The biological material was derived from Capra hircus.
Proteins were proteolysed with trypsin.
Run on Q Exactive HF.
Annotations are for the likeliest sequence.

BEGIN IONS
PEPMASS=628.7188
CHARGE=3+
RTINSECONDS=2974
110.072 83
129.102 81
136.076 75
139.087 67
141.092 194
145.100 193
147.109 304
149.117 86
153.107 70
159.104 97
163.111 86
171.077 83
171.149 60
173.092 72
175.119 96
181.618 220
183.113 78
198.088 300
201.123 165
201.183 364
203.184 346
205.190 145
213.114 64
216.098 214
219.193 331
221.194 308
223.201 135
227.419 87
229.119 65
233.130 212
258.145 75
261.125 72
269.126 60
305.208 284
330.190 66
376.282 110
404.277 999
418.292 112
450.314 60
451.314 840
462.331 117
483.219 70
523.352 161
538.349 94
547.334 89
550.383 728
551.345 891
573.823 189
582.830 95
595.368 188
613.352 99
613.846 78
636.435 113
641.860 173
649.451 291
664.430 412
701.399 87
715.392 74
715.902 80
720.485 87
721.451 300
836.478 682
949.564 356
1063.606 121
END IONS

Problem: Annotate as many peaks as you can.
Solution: 451.314 y1+, 550.383 y2+, 649.451 y3+, 720.485 y4+, 404.277 b1+, 551.345 b2+, 664.430 b3+, 721.451 b4+, 836.478 b5+, 949.564 b6+, 1063.606 b7+, 376.282 a1+, 523.352 a2+, 636.435 a3+, 173.092 internal TA, 198.088 internal NT-H2O, 216.098 internal NT

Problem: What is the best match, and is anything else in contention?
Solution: (itraq8)-VFIGN(deam)LNTAVVK(itraq8) [very strong, 99%]

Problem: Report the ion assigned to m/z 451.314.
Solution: m/z 451.314, ion y1+, the last residue (K), charge 1+.

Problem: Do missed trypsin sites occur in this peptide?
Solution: Missed cleavages: none.

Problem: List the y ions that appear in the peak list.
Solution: y1, y2, y3 and y4.